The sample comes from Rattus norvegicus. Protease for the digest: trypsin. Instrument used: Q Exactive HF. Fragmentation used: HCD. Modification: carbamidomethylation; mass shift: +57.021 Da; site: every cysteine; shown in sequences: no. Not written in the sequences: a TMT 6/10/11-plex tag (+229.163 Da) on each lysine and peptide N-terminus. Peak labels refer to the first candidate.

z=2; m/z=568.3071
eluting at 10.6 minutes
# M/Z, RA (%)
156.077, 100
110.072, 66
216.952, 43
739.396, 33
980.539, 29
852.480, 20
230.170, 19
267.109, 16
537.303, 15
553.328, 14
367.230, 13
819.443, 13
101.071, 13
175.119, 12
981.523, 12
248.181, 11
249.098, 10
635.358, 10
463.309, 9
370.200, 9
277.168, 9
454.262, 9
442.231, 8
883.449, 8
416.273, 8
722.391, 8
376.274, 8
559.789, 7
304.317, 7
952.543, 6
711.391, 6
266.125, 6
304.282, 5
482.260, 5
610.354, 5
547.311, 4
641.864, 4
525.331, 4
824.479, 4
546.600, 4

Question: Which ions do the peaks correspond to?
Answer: 156.077: y1, 367.230: b1, 454.262: b2, 553.328: b3, 610.354: b4, 739.396: b5, 370.200: b5 2+, 852.480: b6, 980.539: b7, 266.125: y2-H2O, 267.109: y2-NH3, 482.260: b7-NH3 2+, 525.331: a3, 824.479: a6, 952.543: a7, 559.789: parent-NH3 2+, 101.071: Imm-Q, 110.072: Imm-H, 230.170: tag ion

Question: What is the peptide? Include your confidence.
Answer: HSVGELQH
Match probability: 99%

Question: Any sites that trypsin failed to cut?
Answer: None.

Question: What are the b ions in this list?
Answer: b1, b2, b3, b4, b5, b6 and b7.

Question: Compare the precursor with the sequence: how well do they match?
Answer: The calculated value is m/z 568.3065, and the resulting error is +1.0 ppm.

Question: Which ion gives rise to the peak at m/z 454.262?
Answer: What appears at m/z 454.262 is b2, namely the first 2 residues (HS), charge 1+.